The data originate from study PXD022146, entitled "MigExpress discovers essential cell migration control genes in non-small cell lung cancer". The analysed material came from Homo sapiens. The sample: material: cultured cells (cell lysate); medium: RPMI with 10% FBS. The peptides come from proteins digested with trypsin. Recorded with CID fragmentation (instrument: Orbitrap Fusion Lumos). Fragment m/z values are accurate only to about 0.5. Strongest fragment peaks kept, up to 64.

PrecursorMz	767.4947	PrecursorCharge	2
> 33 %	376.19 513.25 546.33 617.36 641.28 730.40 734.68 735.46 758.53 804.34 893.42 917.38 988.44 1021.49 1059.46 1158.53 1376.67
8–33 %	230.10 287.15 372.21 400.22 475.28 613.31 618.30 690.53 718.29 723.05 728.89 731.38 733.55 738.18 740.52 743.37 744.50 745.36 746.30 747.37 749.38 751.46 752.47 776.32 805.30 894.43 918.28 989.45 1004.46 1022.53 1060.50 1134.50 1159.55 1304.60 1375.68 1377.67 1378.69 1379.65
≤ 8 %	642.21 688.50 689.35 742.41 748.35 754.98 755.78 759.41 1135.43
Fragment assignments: {"y1 +K(tmt)": 376.19, "y2 +V": 475.28, "y3 +A": 546.33, "y4 +A": 617.36, "y5 +L": 730.40, "y6 +Y": 893.42, "y7 +Q": 1021.49, "y8 +L": 1134.50, "b1 +(tmt)-G": 287.15, "b2 +L": 400.22, "b3 +L": 513.25, "b4 +Q": 641.28, "b5 +Y": 804.34, "b6 +L": 917.38, "b7 +A": 988.44, "b8 +A": 1059.46, "b9 +V": 1158.53, "y7-NH3": 1004.46, "a2": 372.21, "a4": 613.31, "a5": 776.32, "prec-H2O^2+": 758.53, "y4 isotope": 618.30, "b4 isotope": 642.21, "y5 isotope": 731.38, "b5 isotope": 805.30, "y6 isotope": 894.43, "b6 isotope": 918.28, "b7 isotope": 989.45, "y7 isotope": 1022.53, "b8 isotope": 1060.50, "y8 isotope": 1135.43, "b9 isotope": 1159.55}
Peptide: (tmt)-GLLQYLAAVK(tmt)
Estimated probability: 99%
Modified residues: a TMT 6/10/11-plex tag on the N-terminus and a TMT 6/10/11-plex tag on K10
Chemical formula: C67[13C]8H126N14[15N]2O17
Theoretical neutral mass: 1532.9696 Da
Precursor mass error: +3.4 ppm
Share of listed intensity explained: 58%
Cleavages seen: 9 of 9
Taxon: Homo sapiens
Measured neutral mass: 1532.975 Da
Stretches of unproven order: none